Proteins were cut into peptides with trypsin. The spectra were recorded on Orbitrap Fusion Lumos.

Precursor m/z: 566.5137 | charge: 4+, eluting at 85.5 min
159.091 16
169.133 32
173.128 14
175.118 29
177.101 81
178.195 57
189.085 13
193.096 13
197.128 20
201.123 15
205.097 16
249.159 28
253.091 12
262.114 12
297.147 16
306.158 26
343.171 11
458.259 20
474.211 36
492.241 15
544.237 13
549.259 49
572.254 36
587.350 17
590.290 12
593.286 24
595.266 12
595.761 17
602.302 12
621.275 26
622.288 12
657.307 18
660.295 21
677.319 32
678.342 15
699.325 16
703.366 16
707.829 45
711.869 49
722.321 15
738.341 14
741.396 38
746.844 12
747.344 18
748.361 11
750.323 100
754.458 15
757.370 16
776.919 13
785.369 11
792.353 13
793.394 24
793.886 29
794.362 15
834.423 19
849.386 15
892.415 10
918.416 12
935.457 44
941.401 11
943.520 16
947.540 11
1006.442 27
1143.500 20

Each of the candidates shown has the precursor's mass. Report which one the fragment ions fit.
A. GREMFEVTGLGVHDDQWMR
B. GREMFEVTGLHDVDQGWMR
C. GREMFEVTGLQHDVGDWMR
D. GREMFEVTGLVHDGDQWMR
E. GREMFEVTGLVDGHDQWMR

Answer B: GREMFEVTGLHDVDQGWMR. Matched b and y ion counts: 13 for A, 17 for B, 13 for C, 14 for D and 13 for E.

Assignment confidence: 0.99
Assigned peaks:
- 750.323: b6
- 549.259: y4
- 707.829: y12^2
- 474.211: b4
- 572.254: y9^2
- 677.319: y5
- 175.118: y1
- 1006.442: y8
- 306.158: y2
- 621.275: b5
- 593.286: a5
- 660.295: y5-NH3
- 1143.500: y9
- 657.307: y11^2
- 159.091: W immonium
- 699.325: y12-NH3^2
- 757.370: y13^2
- 849.386: b7
- 201.123: internal-VT
- 492.241: y3
- 173.128: internal-VT-CO
- 792.353: y6
- 253.091: internal-HD
- 343.171: b3
- 748.361: y13-H2O^2